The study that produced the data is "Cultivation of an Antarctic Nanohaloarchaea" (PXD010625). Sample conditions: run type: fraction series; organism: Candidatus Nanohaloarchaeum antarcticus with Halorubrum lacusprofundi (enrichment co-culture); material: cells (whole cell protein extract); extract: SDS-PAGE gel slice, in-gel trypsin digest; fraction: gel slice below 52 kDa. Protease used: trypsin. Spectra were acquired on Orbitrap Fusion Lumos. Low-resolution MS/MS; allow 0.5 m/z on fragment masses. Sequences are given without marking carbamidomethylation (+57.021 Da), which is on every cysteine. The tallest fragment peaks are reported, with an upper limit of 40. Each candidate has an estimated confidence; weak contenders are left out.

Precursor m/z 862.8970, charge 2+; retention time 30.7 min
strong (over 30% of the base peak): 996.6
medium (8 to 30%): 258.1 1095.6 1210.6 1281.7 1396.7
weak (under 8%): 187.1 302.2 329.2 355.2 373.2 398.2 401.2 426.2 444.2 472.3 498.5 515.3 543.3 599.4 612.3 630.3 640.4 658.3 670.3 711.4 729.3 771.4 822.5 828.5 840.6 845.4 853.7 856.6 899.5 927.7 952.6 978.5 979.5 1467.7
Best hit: DAAADADVPAGTAFNYR
Reliability: very strong, 99%
Chemical formula: C74H109N21O27
Monoisotopic mass: 1723.7802 Da
Precursor error: -0.4 ppm
Neutral mass: 1723.779 Da
Stretches of unproven order: D1-A2, F14-R17
Peak annotations: 187.1 (b2) | 258.1 (b3) | 329.2 (b4) | 426.2 (b5-H2O) | 444.2 (b5) | 515.3 (b6) | 599.4 (y4) | 612.3 (b7-H2O) | 630.3 (b7) | 670.3 (y5) | 711.4 (b8-H2O) | 729.3 (b8) | 771.4 (y6) | 828.5 (y7) | 899.5 (y8) | 978.5 (y9-H2O) | 996.6 (y9) | 1095.6 (y10) | 1210.6 (y11) | 1281.7 (y12) | 1396.7 (y13) | 1467.7 (y14)